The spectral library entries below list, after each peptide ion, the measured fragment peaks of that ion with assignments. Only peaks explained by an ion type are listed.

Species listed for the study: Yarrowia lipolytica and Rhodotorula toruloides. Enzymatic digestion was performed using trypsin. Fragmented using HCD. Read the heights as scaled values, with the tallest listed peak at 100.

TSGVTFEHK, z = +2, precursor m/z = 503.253
[110.070, 7] [imm(H)]
[129.101, 16] [y1-H2O]
[147.111, 9] [y1]
[161.091, 44] [a2]
[189.086, 33] [b2]
[228.096, 27] [b3-H2O]
[246.107, 15] [b3]
[266.160, 8] [y2-H2O]
[284.170, 23] [y2]
[317.180, 17] [a4]
[345.176, 9] [b4]
[395.202, 7] [y3-H2O]
[409.212, 24] [y7 2+]
[413.213, 7] [y3]
[452.728, 35] [y8 2+]
[494.247, 17] [precursor-H2O 2+]
[560.281, 19] [y4]
[643.318, 8] [y5-H2O]
[661.331, 85] [y5]
[760.400, 17] [y6]
[799.404, 9] [y7-H2O]
[817.419, 100] [y7]
[904.451, 23] [y8]
Match confidence: confident, 99%